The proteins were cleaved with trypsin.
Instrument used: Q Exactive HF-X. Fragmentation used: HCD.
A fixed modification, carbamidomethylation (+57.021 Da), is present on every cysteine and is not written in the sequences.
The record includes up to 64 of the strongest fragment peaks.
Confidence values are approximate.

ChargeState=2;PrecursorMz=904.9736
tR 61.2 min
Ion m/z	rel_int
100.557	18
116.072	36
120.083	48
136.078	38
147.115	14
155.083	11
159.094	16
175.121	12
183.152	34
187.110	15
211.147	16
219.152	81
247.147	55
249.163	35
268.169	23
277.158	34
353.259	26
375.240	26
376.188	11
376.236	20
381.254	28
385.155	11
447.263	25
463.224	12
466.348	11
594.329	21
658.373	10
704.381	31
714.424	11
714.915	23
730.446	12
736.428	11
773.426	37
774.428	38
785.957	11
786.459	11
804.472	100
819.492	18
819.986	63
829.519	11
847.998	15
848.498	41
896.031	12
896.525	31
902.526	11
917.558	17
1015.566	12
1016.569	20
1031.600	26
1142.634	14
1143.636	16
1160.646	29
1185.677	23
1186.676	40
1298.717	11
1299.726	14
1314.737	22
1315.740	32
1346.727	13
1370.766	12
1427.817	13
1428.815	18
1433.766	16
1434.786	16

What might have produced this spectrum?
FVESWENLPLFATQK
P(correct): 0.99
Next best: nothing close

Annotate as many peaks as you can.
y_1+ 147.115, y_4+ 447.263, y_5+ 594.329, y_7+ 804.472, y_8+ 917.558, y_9+ 1031.600, y_10+ 1160.646, y_11+ 1346.727, y_12+ 1433.766, b_2+ 247.147, b_3+ 376.188, b_4+ 463.224, y_7-H2O+ 786.459, y_10-H2O+ 1142.634, a_2+ 219.152, immonium F 120.083, immonium W 159.094, y_10-H2O+ isotope 1143.636

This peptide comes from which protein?
Putative 2-succinyl-6-hydroxy-2,4-cyclohexadiene-1-carboxylate synthase (menH, A0AAW9K6U6, Carnobacterium maltaromaticum), residues 154 to 168.

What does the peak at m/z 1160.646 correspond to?
Assignment for m/z 1160.646: y_10+, i.e. the last 10 residues (ENLPLFATQK), charge 1+.

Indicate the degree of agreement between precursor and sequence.
The mass error is +10.0 ppm, as the calculated m/z is 904.9645.